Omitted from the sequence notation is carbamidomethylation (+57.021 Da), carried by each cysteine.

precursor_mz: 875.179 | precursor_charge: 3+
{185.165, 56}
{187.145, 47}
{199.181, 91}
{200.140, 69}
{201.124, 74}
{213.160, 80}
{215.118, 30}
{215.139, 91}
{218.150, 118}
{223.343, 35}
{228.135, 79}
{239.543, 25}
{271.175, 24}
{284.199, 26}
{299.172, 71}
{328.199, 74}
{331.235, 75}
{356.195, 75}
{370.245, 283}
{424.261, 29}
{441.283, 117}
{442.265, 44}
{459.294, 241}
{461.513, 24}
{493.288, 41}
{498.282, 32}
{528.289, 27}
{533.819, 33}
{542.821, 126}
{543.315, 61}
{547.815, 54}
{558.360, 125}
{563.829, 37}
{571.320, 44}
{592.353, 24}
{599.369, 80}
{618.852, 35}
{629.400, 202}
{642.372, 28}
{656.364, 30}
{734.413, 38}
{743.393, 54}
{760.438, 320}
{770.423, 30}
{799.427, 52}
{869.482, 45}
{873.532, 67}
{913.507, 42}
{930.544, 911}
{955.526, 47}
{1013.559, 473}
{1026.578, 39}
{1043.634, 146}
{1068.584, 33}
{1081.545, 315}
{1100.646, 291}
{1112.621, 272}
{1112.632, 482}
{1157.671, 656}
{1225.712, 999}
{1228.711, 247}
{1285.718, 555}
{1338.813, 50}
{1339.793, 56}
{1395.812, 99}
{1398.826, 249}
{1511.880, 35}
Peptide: KAAVKDGETLVIIGAGGLGLMAVQIAK
ID confidence: firm, 99%
Modified residues: none; Molecular formula: C117H207N31O34S; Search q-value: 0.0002; Observed mass: 2622.515 Da
Marked peaks:
b12	1225.712
y9	930.544
y12	1157.671
y14	1285.718
b11	1112.632
b10	1013.559
y7	760.438
y11	1100.646
b4	370.245
y15	1398.826
y13	1228.711
y4	459.294
y6	629.400
y10	1043.634
y5	558.360
y2	218.150
y4-H2O	441.283
b14	1395.812
int TL	215.139
int LV	213.160
int VQ	228.135
y3	331.235
y2-NH3	201.124
int AVQ	299.172
b2	200.140
y8	873.532
int LV-CO	185.165
b11-H2O^2	547.815
b8	799.427
b13	1338.813
int TL-CO	187.145
y4-NH3	442.265
y9-NH3	913.507
y16	1511.880
b10-H2O^2	498.282
int IIG	284.199
b3	271.175

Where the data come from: Sample origin: Nitrososphaera viennensis EN76. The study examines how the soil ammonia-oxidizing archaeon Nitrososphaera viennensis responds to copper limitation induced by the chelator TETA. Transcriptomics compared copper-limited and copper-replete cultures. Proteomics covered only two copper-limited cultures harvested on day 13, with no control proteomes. The proteins had been digested by trypsin. The spectra were recorded on Q Exactive Plus. Fragment peaks have been charge-reduced to 1+ wherever their charge could be determined.